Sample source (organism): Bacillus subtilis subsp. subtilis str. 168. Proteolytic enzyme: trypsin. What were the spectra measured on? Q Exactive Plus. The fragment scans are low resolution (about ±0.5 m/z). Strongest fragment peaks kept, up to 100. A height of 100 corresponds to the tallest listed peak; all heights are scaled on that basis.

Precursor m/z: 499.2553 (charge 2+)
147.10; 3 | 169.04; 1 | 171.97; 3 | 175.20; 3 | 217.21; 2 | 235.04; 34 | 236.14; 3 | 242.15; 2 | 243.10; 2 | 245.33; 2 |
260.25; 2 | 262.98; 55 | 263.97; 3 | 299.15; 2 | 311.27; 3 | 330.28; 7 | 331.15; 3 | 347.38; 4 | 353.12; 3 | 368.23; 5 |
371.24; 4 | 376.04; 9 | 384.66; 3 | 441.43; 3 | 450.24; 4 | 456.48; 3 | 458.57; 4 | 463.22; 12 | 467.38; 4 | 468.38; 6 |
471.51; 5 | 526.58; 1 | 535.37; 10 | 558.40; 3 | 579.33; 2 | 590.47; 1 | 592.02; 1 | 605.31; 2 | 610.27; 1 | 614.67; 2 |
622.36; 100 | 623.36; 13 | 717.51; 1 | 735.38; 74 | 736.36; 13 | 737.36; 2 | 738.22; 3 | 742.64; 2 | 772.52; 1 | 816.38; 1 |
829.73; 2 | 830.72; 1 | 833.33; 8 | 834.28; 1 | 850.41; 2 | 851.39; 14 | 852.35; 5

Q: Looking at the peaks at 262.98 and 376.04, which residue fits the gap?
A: A residue mass of 113.08, that of leucine or isoleucine (L/I), matches the observed gap of 113.06.

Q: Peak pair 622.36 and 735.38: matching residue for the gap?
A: The residue mass of leucine or isoleucine (L/I) is 113.08, which matches the gap of 113.02.

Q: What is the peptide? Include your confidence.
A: DFISM[Oxidation]QLK, probability 0.99

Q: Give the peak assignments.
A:
y1: 147.10
y2: 260.25
y4: 535.37
y5: 622.36
y6: 735.38
y6++: 368.23
b2: 262.98
b3: 376.04
b4: 463.22
b5: 610.27
b6: 738.22
b7: 851.39
y3-NH3: 371.24
b7-H2O: 833.33
a2: 235.04
y5 13C: 623.36
y6 13C: 736.36
b7 13C: 852.35

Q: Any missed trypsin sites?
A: None.

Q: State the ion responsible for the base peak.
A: What appears at m/z 622.36 is y5, namely the last 5 residues (SMQLK), charge 1+.

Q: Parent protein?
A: Uncharacterized HTH-type transcriptional regulator YuxN (yuxN, P40950), residues 96 to 103.